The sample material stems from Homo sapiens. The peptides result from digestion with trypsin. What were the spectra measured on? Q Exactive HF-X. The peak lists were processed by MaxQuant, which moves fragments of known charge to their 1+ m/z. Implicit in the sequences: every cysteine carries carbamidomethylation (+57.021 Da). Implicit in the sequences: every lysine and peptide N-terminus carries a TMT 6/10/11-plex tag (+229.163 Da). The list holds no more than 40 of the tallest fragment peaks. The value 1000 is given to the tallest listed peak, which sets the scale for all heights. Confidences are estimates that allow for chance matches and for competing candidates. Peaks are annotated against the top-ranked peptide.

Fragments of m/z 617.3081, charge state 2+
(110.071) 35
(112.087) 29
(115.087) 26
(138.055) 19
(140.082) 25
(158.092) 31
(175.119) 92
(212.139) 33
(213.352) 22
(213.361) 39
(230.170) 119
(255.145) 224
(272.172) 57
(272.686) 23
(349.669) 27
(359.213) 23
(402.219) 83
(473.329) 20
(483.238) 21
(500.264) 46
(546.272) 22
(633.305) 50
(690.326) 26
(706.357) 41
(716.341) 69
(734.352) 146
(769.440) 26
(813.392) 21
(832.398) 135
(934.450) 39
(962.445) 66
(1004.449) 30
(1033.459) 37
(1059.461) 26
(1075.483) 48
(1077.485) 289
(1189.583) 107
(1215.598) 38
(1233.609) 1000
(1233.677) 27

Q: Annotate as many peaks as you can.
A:
imm. R-NH3 112.087
y1-NH3 158.092
y1 175.119
tag ion 230.170
y2-NH3 255.145
y2 272.172
b2 402.219
y4-NH3 483.238
y4 500.264
b4 546.272
b5 633.305
a6 706.357
b6-H2O 716.341
b6 734.352
b7-H2O 813.392
y8 832.398
a8 934.450
b8 962.445
precursor 1233.609

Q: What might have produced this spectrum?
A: GDSGSTPMPR (99%)

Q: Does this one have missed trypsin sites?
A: There are none.

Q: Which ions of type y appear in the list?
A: y1, y2, y4 and y8.

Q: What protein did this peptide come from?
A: Mitoguardin 2 (MIGA2, Q7L4E1), residues 201 to 210.

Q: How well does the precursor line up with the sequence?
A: Theoretical m/z 617.3084; mass error -0.5 ppm.